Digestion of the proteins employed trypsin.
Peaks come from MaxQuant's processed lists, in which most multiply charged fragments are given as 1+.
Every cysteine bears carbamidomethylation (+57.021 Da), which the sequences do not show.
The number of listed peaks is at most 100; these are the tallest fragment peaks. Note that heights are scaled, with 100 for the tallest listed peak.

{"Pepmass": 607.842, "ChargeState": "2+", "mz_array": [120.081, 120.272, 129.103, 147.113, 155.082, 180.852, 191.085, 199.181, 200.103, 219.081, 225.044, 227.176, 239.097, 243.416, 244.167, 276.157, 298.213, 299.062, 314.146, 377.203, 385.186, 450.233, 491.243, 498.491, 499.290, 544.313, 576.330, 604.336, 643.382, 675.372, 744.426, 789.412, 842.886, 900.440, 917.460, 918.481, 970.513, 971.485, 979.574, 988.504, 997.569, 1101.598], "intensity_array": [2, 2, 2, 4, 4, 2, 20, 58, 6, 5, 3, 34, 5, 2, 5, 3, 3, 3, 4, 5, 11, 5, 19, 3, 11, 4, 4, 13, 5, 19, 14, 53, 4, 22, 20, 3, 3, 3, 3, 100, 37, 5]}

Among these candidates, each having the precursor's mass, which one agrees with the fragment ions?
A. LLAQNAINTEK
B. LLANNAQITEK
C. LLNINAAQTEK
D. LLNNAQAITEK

Answer: A

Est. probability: 99%
Ion assignments: 147.11 is y1 | 276.16 is y2 | 377.20 is y3 | 491.24 is y4 | 604.34 is y5 | 675.37 is y6 | 789.41 is y7 | 917.46 is y8 | 988.50 is y9 | 1101.60 is y10 | 227.18 is b2 | 298.21 is b3 | 129.10 is y1-H2O | 900.44 is y8-NH3 | 450.23 is y8-H2O^2 | 970.51 is y9-H2O | 971.49 is y9-NH3 | 199.18 is a2 | 200.10 is int(AQ) | 314.15 is int(AQN) | 385.19 is int(AQNA)